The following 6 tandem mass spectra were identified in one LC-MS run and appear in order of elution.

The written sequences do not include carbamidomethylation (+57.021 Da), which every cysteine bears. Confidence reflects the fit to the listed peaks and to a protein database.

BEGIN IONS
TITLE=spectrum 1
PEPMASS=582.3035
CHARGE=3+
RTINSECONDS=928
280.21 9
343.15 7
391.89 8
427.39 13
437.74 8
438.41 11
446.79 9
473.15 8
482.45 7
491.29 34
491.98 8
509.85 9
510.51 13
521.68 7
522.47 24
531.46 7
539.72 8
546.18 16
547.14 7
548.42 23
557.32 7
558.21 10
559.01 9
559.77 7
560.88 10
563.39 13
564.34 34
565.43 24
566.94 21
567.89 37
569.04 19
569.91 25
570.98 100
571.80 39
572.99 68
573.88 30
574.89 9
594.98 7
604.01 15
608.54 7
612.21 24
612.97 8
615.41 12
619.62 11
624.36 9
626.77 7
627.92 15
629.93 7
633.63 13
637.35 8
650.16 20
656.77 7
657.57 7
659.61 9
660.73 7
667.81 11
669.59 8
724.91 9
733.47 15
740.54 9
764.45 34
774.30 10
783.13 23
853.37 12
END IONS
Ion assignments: 280.21: y2, 343.15: b6(2+), 391.89: b7(2+), 427.39: b8(2+), 446.79: y7(2+), 491.29: b4 or b9(2+), 522.47: y4, 548.42: b10(2+), 627.92: y11(2+), 669.59: b12(2+), 733.47: b13(2+), 740.54: y13(2+), 764.45: y6, 783.13: b14(2+), 853.37: b8
Best hit: QHPQPPPAQNQNQVR[+6.0201]
Confidence in the match: 99%
Mods: a heavy SILAC label on R15 | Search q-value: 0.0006

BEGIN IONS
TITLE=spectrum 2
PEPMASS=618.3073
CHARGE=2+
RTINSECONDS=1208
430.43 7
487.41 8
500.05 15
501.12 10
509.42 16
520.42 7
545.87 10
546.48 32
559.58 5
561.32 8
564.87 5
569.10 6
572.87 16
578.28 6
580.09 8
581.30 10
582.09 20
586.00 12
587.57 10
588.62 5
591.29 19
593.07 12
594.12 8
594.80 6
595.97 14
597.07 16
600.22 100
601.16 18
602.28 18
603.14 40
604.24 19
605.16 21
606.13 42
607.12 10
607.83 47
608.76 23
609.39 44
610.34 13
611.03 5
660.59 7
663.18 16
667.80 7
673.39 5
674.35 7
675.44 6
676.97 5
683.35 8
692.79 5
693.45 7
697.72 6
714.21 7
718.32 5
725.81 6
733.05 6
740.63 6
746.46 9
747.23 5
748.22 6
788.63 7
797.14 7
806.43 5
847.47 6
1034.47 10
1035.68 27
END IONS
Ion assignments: 430.43: y3, 609.39: prec-H2O(2+), 718.32: b7-NH3, 746.46: y6, 806.43: b8, 847.47: y7, 1035.68: y9
Best hit: VTSTTNMAYNK[+6.0201]
Confidence in the match: 99%
Mods: a heavy SILAC label on K11 | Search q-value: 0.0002

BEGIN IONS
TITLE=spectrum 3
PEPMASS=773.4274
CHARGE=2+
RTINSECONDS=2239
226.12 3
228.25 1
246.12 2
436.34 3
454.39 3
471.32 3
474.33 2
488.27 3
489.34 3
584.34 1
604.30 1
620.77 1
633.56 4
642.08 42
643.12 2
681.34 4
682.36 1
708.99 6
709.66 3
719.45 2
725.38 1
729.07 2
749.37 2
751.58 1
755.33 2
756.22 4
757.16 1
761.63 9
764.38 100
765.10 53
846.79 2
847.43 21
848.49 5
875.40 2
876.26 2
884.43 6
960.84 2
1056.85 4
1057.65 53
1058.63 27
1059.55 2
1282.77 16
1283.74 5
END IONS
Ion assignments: 246.12: b2-H2O, 488.27: y4, 489.34: b4, 642.08: y11(2+), 681.34: b6-H2O, 708.99: y12(2+), 764.38: prec-H2O(2+), 847.43: y7, 848.49: y7 iso1, 1057.65: y9, 1282.77: y11, 1283.74: y11 iso1
Best hit: EK[+6.0201]PQPIPYVYGSR[+6.0201]
Confidence in the match: 99%
Mods: a heavy SILAC label on K2 and a heavy SILAC label on R13 | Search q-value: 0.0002

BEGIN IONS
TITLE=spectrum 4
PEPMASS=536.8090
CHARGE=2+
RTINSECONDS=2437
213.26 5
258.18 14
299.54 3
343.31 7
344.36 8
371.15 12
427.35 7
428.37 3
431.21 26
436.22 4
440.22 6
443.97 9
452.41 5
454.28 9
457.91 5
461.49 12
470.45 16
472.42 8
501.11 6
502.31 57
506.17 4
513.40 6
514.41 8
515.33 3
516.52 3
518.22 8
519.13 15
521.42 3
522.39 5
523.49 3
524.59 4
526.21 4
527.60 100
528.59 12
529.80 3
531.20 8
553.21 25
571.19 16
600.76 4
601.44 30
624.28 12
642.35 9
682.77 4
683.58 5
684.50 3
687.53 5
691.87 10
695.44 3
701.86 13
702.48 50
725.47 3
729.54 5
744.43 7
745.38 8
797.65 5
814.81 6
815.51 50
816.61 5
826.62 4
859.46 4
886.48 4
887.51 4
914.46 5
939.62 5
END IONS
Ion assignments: 258.18: b3, 343.31: a4, 344.36: y2, 371.15: b4, 431.21: y3, 454.28: b5-H2O, 472.42: b5, 502.31: y4, 527.60: prec-H2O(2+), 571.19: b6, 601.44: y5, 624.28: b7-H2O, 642.35: b7, 702.48: y6, 729.54: b8, 815.51: y7, 816.61: y7 iso1, 914.46: y8
Best hit: TGVLTVASYR[+6.0201]
Confidence in the match: 99%
Mods: a heavy SILAC label on R10 | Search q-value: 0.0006

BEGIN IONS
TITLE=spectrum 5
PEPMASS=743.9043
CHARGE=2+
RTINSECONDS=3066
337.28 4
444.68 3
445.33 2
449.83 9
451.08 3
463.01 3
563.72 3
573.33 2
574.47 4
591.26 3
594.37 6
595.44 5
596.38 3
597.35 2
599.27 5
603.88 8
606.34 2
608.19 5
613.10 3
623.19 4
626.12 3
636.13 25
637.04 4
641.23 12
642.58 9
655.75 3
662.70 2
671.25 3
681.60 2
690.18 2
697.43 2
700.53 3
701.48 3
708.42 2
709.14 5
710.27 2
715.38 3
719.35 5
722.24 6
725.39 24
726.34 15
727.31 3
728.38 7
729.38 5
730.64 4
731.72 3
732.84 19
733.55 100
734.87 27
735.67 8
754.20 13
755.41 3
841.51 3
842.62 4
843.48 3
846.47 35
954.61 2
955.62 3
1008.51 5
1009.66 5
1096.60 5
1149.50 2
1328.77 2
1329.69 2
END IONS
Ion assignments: 623.19: b5-H2O, 636.13: y6, 637.04: y6 iso1, 641.23: b5, 715.38: y7-H2O, 733.55: y7, 734.87: prec-H2O(2+), 754.20: b6, 846.47: y8, 1096.60: y10
Best hit: VYQSYLPPGTSLR[+6.0201]
Confidence in the match: 99%
Mods: a heavy SILAC label on R13 | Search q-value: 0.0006

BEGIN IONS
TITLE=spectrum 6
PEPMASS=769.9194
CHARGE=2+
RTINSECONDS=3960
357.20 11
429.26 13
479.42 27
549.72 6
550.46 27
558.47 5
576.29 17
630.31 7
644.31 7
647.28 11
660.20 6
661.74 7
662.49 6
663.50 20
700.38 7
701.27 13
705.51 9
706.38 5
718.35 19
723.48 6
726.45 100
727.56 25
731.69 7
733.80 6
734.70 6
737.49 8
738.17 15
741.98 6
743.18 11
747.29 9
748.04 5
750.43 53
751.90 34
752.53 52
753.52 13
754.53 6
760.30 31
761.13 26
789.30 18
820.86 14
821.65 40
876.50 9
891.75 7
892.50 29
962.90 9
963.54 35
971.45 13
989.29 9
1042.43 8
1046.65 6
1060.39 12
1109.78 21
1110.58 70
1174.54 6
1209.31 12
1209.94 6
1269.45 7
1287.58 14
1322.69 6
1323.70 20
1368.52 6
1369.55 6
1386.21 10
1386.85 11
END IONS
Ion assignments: 429.26: b4, 479.42: y4, 550.46: y5, 576.29: b5, 630.31: b6-NH3, 647.28: b6, 663.50: y6, 700.38: b7-H2O, 701.27: b7-NH3, 718.35: b7, 726.45: y14(2+), 750.43: y7, 789.30: b8, 821.65: y8, 876.50: b9, 892.50: y9, 963.54: y10, 971.45: b10-H2O, 989.29: b10, 1042.43: b11-H2O, 1060.39: b11, 1110.58: y11, 1174.54: b12, 1287.58: b13, 1323.70: y13, 1386.85: b14
Best hit: SQNVM[+15.9949]AAASIANIVK[+6.0201]
Confidence in the match: 99%
Mods: oxidation on M5 and a heavy SILAC label on K15 | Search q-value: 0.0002

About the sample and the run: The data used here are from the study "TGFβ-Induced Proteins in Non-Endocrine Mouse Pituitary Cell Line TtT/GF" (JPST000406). Material from Mus musculus was analysed. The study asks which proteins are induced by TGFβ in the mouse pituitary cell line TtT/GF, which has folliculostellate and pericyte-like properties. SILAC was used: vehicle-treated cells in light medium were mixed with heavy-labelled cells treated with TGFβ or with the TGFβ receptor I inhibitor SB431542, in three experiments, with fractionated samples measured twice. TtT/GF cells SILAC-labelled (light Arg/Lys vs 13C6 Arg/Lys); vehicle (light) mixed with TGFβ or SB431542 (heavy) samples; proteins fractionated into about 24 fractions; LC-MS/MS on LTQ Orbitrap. Recorded for this sample: strain: TtT/GF; material: cultured cells; silac mix: vehicle (light) and TGFβ (heavy); fraction: fraction 22. Digest: trypsin. Spectrometer: LTQ Orbitrap. Low-resolution MS/MS; allow 0.5 m/z on fragment masses.